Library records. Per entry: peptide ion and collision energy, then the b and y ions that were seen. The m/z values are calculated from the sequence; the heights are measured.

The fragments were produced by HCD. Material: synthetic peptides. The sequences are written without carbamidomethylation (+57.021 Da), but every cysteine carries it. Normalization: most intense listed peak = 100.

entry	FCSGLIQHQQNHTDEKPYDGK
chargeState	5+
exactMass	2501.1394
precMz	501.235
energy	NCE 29
> pic 147.113 / 33 y1
> pic 204.134 / 92 y2
> pic 290.142 / 47 y5^2+
> pic 308.106 / 61 b2
> pic 319.161 / 15 y3
> pic 418.711 / 31 y7^2+
> pic 472.226 / 12 b8^2+
> pic 476.225 / 20 y8^2+
> pic 482.225 / 29 y4
> pic 484.226 / 25 b12^3+
> pic 526.748 / 25 y9^2+
> pic 566.261 / 69 y14^3+
> pic 579.277 / 81 y5
> pic 599.265 / 15 b15^3+
> pic 608.947 / 27 y15^3+
> pic 646.642 / 58 y16^3+
> pic 652.299 / 28 y11^2+
> pic 678.328 / 30 b6
> pic 684.336 / 36 y17^3+
> pic 703.343 / 100 y18^3+
> pic 732.354 / 28 y19^3+

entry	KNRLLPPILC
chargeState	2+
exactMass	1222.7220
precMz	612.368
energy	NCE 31
> pic 179.048 / 75 y1
> pic 292.133 / 64 y2
> pic 361.737 / 25 b6^2+
> pic 410.264 / 38 b7^2+
> pic 466.806 / 55 b8^2+
> pic 523.348 / 31 b9^2+
> pic 599.322 / 74 y5
> pic 625.414 / 66 b5
> pic 932.604 / 100 b8
> pic 1045.688 / 54 b9

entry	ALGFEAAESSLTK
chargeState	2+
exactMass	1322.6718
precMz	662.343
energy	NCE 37
> pic 147.113 / 15 y1
> pic 185.128 / 100 b2
> pic 242.150 / 75 b3
> pic 248.160 / 45 y2
> pic 368.198 / 1 y7^2+
> pic 448.277 / 30 y4
> pic 468.238 / 1 y9^2+
> pic 535.309 / 50 y5
> pic 589.298 / 4 b6
> pic 664.351 / 25 y6
> pic 735.388 / 39 y7
> pic 806.425 / 52 y8
> pic 935.468 / 35 y9
> pic 1082.536 / 6 y10
> pic 1139.558 / 29 y11
> pic 1252.642 / 1 y12

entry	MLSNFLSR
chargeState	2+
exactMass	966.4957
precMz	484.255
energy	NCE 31
> pic 175.119 / 3 y1
> pic 245.132 / 13 b2
> pic 262.151 / 5 y2
> pic 332.164 / 2 b3
> pic 375.235 / 7 y3
> pic 418.735 / 1 y7^2+
> pic 522.303 / 9 y4
> pic 593.275 / 1 b5
> pic 636.346 / 12 y5
> pic 706.359 / 4 b6
> pic 723.378 / 100 y6
> pic 836.462 / 23 y7

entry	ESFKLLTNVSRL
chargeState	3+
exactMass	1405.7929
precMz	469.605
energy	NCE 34
> pic 132.102 / 5 y1
> pic 217.082 / 2 b2
> pic 237.655 / 2 y4^2+
> pic 288.203 / 7 y2
> pic 294.677 / 1 y5^2+
> pic 345.201 / 1 y6^2+
> pic 364.150 / 1 b3
> pic 375.235 / 100 y3
> pic 467.256 / 1 b8^2+
> pic 474.303 / 56 y4
> pic 492.245 / 2 b4
> pic 522.332 / 5 y9^2+
> pic 588.346 / 71 y5
> pic 595.866 / 1 y10^2+
> pic 605.329 / 5 b5
> pic 639.382 / 1 y11^2+
> pic 689.394 / 30 y6
> pic 718.413 / 3 b6
> pic 802.478 / 13 y7
> pic 819.461 / 1 b7
> pic 915.562 / 11 y8
> pic 933.504 / 1 b8
> pic 1043.657 / 1 y9

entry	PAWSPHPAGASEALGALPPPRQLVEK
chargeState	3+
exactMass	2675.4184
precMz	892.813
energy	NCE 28
> pic 147.113 / 7 y1
> pic 169.097 / 11 b2
> pic 276.155 / 6 y2
> pic 355.176 / 8 b3
> pic 442.208 / 12 b4
> pic 532.317 / 65 y9^2+
> pic 588.859 / 10 y10^2+
> pic 594.775 / 5 b12^2+
> pic 630.294 / 20 b13^2+
> pic 676.320 / 10 b6
> pic 686.836 / 10 b14^2+
> pic 715.347 / 35 b15^2+
> pic 750.865 / 48 b16^2+
> pic 807.407 / 17 b17^2+
> pic 966.573 / 10 y8
> pic 1001.060 / 16 y20^2+
> pic 1063.626 / 100 y9
> pic 1118.116 / 14 y22^2+
> pic 1265.664 / 6 b25^2+
> pic 1500.723 / 6 b16
> pic 1613.807 / 14 b17

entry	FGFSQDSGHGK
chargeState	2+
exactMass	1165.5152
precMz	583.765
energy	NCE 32
> pic 147.113 / 3 y1
> pic 204.134 / 18 y2
> pic 205.097 / 42 b2
> pic 243.127 / 1 y5^2+
> pic 341.193 / 12 y3
> pic 352.166 / 11 b3
> pic 364.670 / 5 y7^2+
> pic 398.215 / 9 y4
> pic 408.186 / 18 y8^2+
> pic 439.198 / 4 b4
> pic 481.720 / 30 y9^2+
> pic 485.247 / 28 y5
> pic 510.231 / 26 y10^2+
> pic 567.256 / 1 b5
> pic 600.274 / 39 y6
> pic 682.283 / 3 b6
> pic 728.332 / 24 y7
> pic 815.364 / 100 y8
> pic 826.337 / 1 b8
> pic 962.433 / 24 y9
> pic 1019.454 / 35 y10

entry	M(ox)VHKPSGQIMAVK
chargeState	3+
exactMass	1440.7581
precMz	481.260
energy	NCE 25
> pic 147.113 / 50 y1
> pic 246.181 / 8 y2
> pic 247.111 / 17 b2
> pic 317.218 / 10 y3
> pic 384.170 / 12 b3
> pic 441.219 / 9 b8^2+
> pic 448.259 / 27 y4
> pic 465.758 / 23 y9^2+
> pic 497.761 / 7 b9^2+
> pic 529.805 / 35 y10^2+
> pic 561.343 / 22 y5
> pic 563.281 / 23 b10^2+
> pic 598.334 / 100 y11^2+
> pic 598.799 / 35 b11^2+
> pic 647.869 / 16 y12^2+
> pic 648.334 / 11 b12^2+
> pic 746.423 / 8 y7
> pic 833.455 / 5 y8
> pic 930.508 / 40 y9

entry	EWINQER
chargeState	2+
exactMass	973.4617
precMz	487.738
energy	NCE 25
> pic 175.119 / 7 y1
> pic 273.635 / 2 y4^2+
> pic 304.162 / 14 y2
> pic 316.129 / 13 b2
> pic 330.177 / 19 y5^2+
> pic 423.217 / 4 y6^2+
> pic 429.213 / 2 b3
> pic 432.220 / 21 y3
> pic 546.263 / 100 y4
> pic 659.347 / 58 y5
> pic 671.315 / 1 b5
> pic 845.426 / 2 y6

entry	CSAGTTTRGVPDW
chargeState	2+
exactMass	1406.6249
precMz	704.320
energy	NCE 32
> pic 205.097 / 14 y1
> pic 248.070 / 30 b2
> pic 319.107 / 23 b3
> pic 320.124 / 24 y2
> pic 376.129 / 4 b4
> pic 417.177 / 95 y3
> pic 446.701 / 4 b9^2+
> pic 477.176 / 2 b5
> pic 496.235 / 2 b10^2+
> pic 544.761 / 2 b11^2+
> pic 729.368 / 5 y6
> pic 830.416 / 9 y7
> pic 835.373 / 5 b8
> pic 892.394 / 12 b9
> pic 931.463 / 22 y8
> pic 991.463 / 100 b10
> pic 1032.511 / 14 y9
> pic 1089.532 / 55 y10
> pic 1160.569 / 45 y11
> pic 1203.542 / 12 b12
> pic 1247.601 / 11 y12

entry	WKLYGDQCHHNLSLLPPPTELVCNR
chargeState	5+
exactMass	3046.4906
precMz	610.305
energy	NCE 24
> pic 175.119 / 3 y1
> pic 225.100 / 2 y3^2+
> pic 274.634 / 16 y4^2+
> pic 289.162 / 9 y2
> pic 315.182 / 6 b2
> pic 331.176 / 8 y5^2+
> pic 428.266 / 3 b3
> pic 449.193 / 78 y3
> pic 480.547 / 11 b11^3+
> pic 494.748 / 3 y8^2+
> pic 518.242 / 25 b12^3+
> pic 543.274 / 13 y9^2+
> pic 547.253 / 27 b13^3+
> pic 548.261 / 85 y4
> pic 584.947 / 53 b14^3+
> pic 591.800 / 28 y10^2+
> pic 622.642 / 100 b15^3+
> pic 654.993 / 26 b16^3+
> pic 661.345 / 43 y5
> pic 663.296 / 5 b10^2+
> pic 687.344 / 9 b17^3+
> pic 720.317 / 12 b11^2+
> pic 753.377 / 3 b19^3+
> pic 763.377 / 4 b6
> pic 776.859 / 9 b12^2+
> pic 790.388 / 38 y6
> pic 820.375 / 17 b13^2+
> pic 876.917 / 68 b14^2+
> pic 891.435 / 19 y7
> pic 891.436 / 19 b7
> pic 920.453 / 3 b23^3+
> pic 933.459 / 78 b15^2+
> pic 981.986 / 10 b16^2+
> pic 988.488 / 13 y8
> pic 1030.512 / 3 b17^2+
> pic 1194.084 / 3 b20^2+

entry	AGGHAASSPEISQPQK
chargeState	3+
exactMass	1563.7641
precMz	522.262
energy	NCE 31
> pic 129.066 / 5 b2
> pic 147.113 / 14 y1
> pic 186.087 / 2 b3
> pic 275.171 / 3 y2
> pic 294.161 / 2 y5^2+
> pic 320.146 / 3 b8^2+
> pic 323.146 / 7 b4
> pic 350.703 / 6 y6^2+
> pic 368.672 / 11 b9^2+
> pic 372.224 / 94 y3
> pic 394.183 / 17 b5
> pic 433.194 / 15 b10^2+
> pic 463.751 / 80 y8^2+
> pic 465.220 / 29 b6
> pic 489.736 / 6 b11^2+
> pic 500.283 / 8 y4
> pic 533.252 / 6 b12^2+
> pic 552.253 / 15 b7
> pic 587.315 / 100 y5
> pic 639.284 / 69 b8
> pic 700.399 / 65 y6
> pic 829.441 / 24 y7
> pic 865.380 / 67 b10
> pic 926.494 / 10 y8
> pic 978.464 / 5 b11